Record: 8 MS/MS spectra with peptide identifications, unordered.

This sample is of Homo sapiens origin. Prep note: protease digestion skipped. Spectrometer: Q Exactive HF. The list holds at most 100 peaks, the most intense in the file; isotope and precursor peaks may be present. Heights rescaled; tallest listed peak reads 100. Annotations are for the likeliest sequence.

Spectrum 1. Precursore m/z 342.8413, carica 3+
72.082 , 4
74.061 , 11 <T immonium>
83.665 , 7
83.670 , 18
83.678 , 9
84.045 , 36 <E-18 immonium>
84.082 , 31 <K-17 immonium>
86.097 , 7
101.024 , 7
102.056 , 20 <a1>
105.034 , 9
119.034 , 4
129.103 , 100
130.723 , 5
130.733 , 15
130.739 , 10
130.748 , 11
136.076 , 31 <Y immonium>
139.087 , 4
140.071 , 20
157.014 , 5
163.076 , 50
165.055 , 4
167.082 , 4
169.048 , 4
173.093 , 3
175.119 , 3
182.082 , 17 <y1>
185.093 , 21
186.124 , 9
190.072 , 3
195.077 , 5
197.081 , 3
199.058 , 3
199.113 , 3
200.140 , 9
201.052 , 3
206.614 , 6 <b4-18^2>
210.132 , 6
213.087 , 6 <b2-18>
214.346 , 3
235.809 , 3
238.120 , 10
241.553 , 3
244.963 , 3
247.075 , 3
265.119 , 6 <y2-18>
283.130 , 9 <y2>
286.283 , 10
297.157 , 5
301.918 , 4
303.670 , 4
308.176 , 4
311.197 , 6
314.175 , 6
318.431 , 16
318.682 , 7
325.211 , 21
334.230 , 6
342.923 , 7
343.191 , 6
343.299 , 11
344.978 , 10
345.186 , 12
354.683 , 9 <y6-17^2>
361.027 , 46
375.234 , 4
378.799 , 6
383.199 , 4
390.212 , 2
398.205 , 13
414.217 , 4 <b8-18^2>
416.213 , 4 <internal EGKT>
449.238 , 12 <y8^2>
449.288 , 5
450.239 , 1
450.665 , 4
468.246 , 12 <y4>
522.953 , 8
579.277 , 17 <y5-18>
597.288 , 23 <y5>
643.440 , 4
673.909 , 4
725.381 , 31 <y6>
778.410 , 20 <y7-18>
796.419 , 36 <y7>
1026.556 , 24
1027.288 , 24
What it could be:
1. ETAKEGKTY - very strong, 99%

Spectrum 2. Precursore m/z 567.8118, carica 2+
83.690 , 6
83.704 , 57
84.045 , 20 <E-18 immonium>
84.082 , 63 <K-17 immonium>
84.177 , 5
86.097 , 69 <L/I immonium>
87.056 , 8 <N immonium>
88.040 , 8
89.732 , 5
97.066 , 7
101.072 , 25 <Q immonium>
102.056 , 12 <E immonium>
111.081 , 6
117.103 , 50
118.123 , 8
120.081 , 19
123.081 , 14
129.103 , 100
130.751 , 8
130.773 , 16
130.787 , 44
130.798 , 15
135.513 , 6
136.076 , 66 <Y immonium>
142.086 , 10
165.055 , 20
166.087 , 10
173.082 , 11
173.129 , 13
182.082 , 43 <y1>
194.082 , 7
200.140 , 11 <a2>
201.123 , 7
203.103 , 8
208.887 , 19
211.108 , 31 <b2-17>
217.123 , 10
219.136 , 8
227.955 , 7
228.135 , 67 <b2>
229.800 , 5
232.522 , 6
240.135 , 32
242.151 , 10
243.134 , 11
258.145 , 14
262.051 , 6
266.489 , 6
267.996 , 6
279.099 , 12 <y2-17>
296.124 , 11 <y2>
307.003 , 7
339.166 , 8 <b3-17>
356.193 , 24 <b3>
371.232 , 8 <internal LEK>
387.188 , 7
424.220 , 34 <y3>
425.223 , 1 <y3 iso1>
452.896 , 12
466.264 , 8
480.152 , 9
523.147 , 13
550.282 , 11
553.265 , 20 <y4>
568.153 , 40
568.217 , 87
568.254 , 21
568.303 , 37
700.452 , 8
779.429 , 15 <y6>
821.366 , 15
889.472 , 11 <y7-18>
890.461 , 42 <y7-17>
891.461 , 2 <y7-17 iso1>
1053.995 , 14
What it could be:
1. VQQLLEKNY - very strong, 99%

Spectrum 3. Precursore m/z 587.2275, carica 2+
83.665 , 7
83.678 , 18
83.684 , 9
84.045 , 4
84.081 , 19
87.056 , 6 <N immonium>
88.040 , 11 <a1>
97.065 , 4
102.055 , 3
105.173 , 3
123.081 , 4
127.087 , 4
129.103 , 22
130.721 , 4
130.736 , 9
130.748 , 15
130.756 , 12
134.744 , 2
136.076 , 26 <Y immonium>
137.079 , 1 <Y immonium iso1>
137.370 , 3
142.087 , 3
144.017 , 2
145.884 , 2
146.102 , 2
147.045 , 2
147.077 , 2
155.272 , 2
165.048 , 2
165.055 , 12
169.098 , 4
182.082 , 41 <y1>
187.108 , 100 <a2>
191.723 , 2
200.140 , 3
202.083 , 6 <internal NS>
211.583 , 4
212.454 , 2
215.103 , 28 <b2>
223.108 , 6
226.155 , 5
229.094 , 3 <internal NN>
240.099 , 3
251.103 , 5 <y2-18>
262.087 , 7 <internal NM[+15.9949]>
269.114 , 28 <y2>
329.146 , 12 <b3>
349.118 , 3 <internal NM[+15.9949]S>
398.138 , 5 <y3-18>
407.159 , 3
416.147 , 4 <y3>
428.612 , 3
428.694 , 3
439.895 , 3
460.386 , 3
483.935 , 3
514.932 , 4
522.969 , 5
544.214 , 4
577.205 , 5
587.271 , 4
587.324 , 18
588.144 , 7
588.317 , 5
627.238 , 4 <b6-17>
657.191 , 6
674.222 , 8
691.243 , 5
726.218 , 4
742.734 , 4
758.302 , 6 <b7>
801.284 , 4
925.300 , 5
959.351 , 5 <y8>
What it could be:
1. DVNSNNNM[+15.9949]SY - very strong, 99%

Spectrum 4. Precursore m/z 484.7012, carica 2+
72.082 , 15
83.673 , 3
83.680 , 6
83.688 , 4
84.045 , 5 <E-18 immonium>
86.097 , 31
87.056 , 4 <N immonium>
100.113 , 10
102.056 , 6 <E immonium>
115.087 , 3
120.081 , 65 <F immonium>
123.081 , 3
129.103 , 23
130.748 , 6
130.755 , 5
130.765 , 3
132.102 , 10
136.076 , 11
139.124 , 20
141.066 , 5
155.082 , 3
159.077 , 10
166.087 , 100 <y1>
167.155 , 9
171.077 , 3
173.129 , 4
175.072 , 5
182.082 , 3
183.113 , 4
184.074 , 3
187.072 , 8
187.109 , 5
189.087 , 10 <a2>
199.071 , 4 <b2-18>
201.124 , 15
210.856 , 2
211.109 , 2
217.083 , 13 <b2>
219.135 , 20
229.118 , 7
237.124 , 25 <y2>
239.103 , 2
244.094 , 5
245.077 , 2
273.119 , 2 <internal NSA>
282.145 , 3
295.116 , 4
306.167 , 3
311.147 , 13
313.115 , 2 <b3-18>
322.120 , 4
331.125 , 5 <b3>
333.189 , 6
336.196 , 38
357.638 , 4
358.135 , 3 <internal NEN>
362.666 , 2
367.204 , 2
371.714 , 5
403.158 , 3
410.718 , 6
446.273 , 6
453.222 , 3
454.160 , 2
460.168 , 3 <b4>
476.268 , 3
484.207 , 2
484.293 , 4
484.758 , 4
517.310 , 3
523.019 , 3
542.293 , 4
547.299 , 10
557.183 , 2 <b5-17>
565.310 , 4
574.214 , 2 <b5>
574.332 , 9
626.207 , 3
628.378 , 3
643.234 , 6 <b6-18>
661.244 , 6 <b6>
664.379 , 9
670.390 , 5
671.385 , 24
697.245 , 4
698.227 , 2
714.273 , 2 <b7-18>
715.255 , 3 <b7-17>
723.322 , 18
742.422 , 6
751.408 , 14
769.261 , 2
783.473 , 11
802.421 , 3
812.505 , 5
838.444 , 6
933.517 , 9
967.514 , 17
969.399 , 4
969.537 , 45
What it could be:
1. SENENSAAF - very strong, 99%

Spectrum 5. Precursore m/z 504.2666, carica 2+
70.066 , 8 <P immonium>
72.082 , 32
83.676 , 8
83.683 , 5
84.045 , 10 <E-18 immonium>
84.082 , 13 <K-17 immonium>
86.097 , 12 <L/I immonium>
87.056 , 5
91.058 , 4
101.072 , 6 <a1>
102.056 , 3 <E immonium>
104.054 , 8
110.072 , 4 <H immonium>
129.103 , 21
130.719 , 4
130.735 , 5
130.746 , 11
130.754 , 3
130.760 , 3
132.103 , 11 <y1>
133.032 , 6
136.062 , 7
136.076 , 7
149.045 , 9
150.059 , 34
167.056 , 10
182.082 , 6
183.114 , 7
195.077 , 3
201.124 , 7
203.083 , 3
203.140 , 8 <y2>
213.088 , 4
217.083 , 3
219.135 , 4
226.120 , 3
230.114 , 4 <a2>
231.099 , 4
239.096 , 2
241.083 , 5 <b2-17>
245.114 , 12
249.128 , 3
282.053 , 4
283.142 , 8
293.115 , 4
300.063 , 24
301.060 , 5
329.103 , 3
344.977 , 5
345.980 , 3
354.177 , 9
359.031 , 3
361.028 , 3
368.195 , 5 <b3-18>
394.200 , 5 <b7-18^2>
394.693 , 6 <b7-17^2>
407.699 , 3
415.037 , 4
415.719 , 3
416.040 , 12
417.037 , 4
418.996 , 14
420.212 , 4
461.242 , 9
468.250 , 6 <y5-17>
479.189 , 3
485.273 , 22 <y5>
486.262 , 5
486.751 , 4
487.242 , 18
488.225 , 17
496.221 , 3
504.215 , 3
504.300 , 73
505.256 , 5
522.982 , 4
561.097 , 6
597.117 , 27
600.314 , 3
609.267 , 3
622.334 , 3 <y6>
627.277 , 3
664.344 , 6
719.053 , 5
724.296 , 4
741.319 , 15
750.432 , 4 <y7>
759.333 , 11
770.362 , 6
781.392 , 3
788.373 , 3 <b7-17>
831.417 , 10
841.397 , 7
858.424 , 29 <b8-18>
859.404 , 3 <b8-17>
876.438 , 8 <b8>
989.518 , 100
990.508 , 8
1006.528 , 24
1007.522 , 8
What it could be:
1. QEKHPGQAL - very strong, 99%

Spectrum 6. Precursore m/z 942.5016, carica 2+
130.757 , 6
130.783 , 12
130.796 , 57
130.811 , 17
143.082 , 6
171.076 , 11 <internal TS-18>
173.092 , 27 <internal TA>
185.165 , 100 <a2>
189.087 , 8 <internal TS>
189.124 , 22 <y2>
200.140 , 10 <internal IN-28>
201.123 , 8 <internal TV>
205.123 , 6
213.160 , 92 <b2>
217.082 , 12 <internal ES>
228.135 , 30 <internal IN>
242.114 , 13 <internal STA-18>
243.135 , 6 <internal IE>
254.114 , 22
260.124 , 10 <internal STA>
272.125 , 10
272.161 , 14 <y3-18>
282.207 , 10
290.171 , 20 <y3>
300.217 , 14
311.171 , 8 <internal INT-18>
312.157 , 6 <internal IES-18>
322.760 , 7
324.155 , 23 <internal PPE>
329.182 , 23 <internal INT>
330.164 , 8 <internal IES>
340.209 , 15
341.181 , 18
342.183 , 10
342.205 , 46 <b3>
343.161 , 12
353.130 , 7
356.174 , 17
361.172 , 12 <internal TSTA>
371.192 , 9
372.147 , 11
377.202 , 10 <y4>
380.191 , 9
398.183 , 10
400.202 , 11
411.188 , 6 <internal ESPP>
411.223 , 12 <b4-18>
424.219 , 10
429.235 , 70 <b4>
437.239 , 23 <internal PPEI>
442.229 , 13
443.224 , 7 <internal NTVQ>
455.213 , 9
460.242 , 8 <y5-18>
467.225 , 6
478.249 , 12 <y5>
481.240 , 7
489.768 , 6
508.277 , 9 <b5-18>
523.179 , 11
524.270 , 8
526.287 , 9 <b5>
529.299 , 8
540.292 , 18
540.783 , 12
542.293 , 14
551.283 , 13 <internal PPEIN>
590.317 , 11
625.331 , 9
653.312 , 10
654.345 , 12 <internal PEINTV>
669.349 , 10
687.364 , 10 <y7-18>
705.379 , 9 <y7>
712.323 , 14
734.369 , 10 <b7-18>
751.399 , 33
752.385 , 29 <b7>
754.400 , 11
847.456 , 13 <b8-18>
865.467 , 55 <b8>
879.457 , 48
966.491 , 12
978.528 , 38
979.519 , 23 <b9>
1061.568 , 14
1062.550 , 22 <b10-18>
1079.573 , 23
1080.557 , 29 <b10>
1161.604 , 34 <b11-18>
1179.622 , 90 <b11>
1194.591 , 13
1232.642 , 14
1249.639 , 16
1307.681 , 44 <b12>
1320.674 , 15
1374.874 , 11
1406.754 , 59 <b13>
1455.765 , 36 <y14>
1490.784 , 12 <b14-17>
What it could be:
1. VIESPPEINTVQVTSTAV - very strong, 99%

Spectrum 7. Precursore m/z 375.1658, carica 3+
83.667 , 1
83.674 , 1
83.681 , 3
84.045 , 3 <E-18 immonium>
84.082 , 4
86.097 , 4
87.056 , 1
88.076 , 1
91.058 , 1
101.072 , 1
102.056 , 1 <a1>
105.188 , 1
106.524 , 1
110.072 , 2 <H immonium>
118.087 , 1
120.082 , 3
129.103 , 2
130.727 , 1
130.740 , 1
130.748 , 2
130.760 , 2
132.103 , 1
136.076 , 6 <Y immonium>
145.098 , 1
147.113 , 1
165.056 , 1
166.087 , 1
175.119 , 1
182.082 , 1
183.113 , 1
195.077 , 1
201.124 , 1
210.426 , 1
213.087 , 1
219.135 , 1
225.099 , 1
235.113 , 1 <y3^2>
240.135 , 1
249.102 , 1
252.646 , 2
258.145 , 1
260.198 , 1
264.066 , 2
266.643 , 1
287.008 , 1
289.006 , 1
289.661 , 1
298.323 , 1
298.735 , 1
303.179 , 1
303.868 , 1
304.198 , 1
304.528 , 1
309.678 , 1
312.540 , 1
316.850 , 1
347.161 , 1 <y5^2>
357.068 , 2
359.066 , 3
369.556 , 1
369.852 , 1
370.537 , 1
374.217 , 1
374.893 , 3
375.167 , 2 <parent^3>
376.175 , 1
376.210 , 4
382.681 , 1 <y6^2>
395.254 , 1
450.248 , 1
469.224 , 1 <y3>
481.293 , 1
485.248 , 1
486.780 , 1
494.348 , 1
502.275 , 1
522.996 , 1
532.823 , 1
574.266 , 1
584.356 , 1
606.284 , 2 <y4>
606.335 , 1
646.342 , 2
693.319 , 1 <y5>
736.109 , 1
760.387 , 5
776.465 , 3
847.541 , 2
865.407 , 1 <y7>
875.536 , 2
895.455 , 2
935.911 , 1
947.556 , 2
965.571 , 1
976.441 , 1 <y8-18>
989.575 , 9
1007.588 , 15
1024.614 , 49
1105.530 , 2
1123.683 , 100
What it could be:
1. EETASHYRM - strong, 90%

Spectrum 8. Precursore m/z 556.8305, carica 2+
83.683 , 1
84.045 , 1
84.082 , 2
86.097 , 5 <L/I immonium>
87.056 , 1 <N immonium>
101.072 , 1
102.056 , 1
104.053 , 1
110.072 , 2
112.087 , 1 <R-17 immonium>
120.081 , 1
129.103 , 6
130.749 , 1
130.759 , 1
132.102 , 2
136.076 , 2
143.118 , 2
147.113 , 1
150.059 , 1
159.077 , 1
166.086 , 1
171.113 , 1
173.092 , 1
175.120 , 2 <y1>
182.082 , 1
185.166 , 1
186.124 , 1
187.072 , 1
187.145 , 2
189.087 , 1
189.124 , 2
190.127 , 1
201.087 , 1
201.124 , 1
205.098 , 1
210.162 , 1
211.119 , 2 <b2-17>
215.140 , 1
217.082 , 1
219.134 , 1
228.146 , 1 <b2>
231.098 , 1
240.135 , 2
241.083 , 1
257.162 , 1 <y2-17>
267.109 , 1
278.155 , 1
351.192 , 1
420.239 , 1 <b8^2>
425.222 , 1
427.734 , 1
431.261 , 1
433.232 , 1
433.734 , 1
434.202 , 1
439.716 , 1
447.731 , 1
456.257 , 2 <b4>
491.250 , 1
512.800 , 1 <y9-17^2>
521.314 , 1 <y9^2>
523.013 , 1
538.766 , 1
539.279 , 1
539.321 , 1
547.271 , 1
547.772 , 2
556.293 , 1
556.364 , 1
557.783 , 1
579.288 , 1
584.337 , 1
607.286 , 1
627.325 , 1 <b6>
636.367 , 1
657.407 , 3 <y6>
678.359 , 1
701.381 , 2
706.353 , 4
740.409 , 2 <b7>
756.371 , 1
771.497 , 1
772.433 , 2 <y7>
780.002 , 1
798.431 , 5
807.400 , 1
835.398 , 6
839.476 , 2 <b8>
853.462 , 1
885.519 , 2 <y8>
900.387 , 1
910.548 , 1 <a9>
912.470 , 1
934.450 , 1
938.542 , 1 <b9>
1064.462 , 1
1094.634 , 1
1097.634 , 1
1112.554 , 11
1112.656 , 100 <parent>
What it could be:
1. ARIDGNLVVR - strong, 90%